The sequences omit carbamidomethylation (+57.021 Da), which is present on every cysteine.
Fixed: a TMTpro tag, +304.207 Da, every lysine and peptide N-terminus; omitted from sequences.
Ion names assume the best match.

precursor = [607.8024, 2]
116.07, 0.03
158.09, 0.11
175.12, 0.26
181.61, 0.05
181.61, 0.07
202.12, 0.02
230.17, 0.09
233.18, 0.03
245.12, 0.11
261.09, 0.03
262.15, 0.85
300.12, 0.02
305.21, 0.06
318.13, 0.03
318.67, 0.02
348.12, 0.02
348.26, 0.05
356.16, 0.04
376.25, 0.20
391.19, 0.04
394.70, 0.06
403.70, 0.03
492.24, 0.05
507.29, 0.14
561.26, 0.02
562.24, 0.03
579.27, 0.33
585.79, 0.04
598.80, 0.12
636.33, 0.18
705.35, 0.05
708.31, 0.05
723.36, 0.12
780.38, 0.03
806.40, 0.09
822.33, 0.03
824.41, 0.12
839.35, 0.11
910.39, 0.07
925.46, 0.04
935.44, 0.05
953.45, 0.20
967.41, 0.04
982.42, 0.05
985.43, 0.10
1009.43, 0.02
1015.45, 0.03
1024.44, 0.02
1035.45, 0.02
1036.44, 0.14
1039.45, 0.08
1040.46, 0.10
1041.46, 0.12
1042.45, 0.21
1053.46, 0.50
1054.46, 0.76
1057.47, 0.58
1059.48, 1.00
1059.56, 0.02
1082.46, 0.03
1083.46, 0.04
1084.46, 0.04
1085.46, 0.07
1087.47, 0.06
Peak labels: 175.12: y1; 262.15: y2; 391.19: y3; 492.24: y4; 579.27: y5; 708.31: y6; 839.35: y7; 376.25: b1; 507.29: b2; 636.33: b3; 723.36: b4; 824.41: b5; 953.45: b6; 158.09: y1-NH3; 245.12: y2-NH3; 561.26: y5-H2O; 562.24: y5-NH3; 822.33: y7-NH3; 705.35: b4-H2O; 806.40: b5-H2O; 935.44: b6-H2O; 348.26: a1; 925.46: a6; 598.80: prec-H2O++; 261.09: int ME; 300.12: int EST-H2O; 318.13: int EST; 348.12: int MES; 305.21: intact tag
Proposed peptide: AMESTESR, 99%
Modified residues: only the fixed ones; Molecular formula: C42[13C]7H84N12[15N]2O19S; Calculated monoisotopic mass: 1213.5933 Da; Matched intensity: 43%; Bond coverage: 7 of 7; From protein: Double-stranded RNA-specific adenosine deaminase (ADAR, P55265); Taxon: Homo sapiens

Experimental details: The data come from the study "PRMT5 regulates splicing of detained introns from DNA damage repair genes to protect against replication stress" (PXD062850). The biological material was derived from Homo sapiens. Conditions of this sample: material: Merkel cell carcinoma cells. Enzyme: trypsin. Mass spectrometer Orbitrap Eclipse, fragmentation HCD.